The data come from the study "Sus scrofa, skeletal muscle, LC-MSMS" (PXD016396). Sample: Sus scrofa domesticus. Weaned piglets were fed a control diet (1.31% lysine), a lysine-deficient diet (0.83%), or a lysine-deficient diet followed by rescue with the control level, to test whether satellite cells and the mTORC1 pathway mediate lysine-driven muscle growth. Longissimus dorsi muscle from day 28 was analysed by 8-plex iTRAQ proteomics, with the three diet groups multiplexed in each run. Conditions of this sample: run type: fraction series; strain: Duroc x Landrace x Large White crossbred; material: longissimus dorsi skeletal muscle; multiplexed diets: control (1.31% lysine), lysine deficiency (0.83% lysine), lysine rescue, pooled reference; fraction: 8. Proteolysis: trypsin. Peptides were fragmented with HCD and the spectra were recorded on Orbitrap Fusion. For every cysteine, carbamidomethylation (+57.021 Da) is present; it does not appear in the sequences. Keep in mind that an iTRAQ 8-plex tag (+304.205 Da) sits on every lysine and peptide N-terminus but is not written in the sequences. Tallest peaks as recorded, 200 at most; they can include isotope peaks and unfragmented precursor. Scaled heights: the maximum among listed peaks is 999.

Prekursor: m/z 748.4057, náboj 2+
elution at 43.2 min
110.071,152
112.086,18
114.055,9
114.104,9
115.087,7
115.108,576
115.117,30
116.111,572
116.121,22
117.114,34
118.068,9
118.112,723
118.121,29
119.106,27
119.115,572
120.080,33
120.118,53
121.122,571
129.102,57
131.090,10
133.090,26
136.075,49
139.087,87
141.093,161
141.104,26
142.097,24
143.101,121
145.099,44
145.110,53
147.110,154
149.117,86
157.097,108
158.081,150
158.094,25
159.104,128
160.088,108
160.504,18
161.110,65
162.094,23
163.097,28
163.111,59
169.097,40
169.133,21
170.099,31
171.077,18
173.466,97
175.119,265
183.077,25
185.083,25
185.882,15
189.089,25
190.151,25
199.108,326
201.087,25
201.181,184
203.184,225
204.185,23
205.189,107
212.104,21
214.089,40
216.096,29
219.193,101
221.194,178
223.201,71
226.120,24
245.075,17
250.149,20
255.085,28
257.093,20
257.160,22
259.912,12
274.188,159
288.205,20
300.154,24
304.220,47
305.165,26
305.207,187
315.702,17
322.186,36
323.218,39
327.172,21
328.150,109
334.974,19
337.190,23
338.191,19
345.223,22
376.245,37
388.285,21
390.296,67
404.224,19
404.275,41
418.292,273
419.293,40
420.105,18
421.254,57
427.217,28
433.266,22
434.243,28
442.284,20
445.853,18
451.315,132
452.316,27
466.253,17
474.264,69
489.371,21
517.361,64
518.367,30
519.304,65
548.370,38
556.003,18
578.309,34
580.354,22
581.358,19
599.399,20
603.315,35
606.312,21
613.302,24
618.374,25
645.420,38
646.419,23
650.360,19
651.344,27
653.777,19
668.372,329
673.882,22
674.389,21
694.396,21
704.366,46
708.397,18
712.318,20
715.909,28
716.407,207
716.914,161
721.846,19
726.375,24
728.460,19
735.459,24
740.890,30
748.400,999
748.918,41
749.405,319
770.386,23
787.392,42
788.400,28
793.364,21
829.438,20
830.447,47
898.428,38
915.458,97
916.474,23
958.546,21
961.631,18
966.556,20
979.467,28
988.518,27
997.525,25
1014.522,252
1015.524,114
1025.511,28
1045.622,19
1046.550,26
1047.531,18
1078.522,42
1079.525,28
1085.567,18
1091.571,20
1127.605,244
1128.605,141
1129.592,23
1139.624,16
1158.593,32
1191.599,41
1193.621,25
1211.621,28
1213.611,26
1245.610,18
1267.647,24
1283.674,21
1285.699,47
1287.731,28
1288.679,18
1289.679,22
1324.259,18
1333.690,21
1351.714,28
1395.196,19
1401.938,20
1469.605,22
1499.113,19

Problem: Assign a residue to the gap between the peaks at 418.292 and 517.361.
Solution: With a residue mass of 99.068, valine (V) matches the gap of 99.069.

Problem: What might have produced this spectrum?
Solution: IVQM(ox)TEAEVR - secure

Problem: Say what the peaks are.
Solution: reporter = 118.112, reporter = 115.108, reporter = 116.111, reporter = 119.115, reporter = 121.122, b1 = 418.292, y1 = 175.119, y9-CH4SO = 1014.522, prec-CH4SO(2+) = 716.407, prec-CH4SO(2+) 13C = 716.914, y2 = 274.188, y9-CH4SO 13C = 1015.524, y8-CH4SO = 915.458, y4 = 474.264, a1 = 390.296, b2 = 517.361, reporter = 120.118, y6 = 704.366, y9 = 1078.522, y7-CH4SO = 787.392, b1 13C = 419.293, b3 = 645.420, y5 = 603.315, reporter = 117.114, reporter = 115.117, b2 13C = 518.367, reporter = 118.121, y7-CH4SO 13C = 788.400, y9 13C = 1079.525, y8 = 979.467, reporter = 119.106, y1-NH3 = 158.094, b3 13C = 646.419, reporter = 116.121, y2-NH3 = 257.160, a2 = 489.371, b4-CH4SO = 728.460, immonium R-NH3 = 112.086, reporter = 114.104

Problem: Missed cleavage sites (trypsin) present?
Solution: None were missed.

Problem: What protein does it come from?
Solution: Serine/threonine-protein phosphatase PP1-beta catalytic subunit (PPP1CB, P61292), residues 26 to 35.